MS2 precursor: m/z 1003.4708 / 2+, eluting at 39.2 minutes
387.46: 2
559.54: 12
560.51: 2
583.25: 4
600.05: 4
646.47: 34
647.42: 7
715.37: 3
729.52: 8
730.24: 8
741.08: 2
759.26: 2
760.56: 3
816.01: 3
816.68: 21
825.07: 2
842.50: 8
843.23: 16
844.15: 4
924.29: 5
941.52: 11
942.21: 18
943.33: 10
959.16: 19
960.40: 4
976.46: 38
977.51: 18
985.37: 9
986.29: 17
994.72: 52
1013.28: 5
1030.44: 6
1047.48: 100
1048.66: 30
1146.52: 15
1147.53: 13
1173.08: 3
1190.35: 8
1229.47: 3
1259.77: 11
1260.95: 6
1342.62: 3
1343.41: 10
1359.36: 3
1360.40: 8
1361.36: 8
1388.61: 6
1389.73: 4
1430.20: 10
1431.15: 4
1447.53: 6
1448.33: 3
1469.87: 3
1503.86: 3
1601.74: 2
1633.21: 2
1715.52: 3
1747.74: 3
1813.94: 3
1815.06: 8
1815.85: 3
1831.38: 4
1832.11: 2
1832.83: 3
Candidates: {"QMNEDELVAC(+57.02)GISGDLVR": "99%"}
Elemental formula: C81H136N24O31S2
Calculated mass: 2004.9245 Da
Precursor mass error: +1.3 ppm
Explained intensity: 81%
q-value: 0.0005
Protein match: Methionine gamma-lyase (mdeA_1, A0A136WFP8)
Protein positions: 389-406
Residues whose order the peaks leave open: Q1-E4, G14-D15, L16-R18
Peak annotations:
387.46: y3
559.54: y5
560.51: y5 M+1
600.05: b5-H2O
646.47: y6
647.42: y6 M+1
730.24: b6-NH3
759.26: y7
816.68: y8 or y15++
842.50: b7-H2O
843.23: b7-NH3
844.15: b7-NH3 M+1
941.52: b8-H2O
942.21: b8-NH3
943.33: b8-NH3 M+1
959.16: b8
976.46: y9
977.51: y9 M+1
994.72: prec-H2O++
1013.28: b9-NH3
1047.48: y10
1048.66: y10 M+1
1146.52: y11
1147.53: y11 M+1
1190.35: b10
1229.47: b11-H2O
1259.77: y12
1260.95: y12 M+1
1342.62: b12-H2O
1343.41: b12-NH3
1360.40: b12
1388.61: y13
1389.73: y13 M+1
1447.53: b13
1448.33: b13 M+1
1503.86: y14
1601.74: b15-H2O
1813.94: b17-H2O

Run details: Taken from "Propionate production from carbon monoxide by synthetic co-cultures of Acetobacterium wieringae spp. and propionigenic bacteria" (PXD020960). The study's record names Acetobacterium wieringae and Anaerotignum neopropionicum DSM 3847. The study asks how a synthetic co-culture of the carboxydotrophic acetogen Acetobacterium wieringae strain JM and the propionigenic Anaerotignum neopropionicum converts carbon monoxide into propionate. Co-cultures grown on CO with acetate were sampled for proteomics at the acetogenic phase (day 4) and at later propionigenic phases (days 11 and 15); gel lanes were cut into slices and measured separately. Sample details: strain: Acetobacterium wieringae strain JM + Anaerotignum neopropionicum DSM 3847; material: cell pellet; treatment: carbon monoxide with 20 mM acetate; medium: basal medium with 1 mM formate, 0.1 g/L yeast extract, 20 mM acetate, CO/N2/CO2 (50:30:20) headspace; time: day 15; extract: SDS lysate, in-gel trypsin digest; fraction: gel slice 3. Digestion protease: trypsin. Spectra were recorded on LTQ Orbitrap using CID fragmentation. The fragment scans are low resolution (about ±0.5 m/z).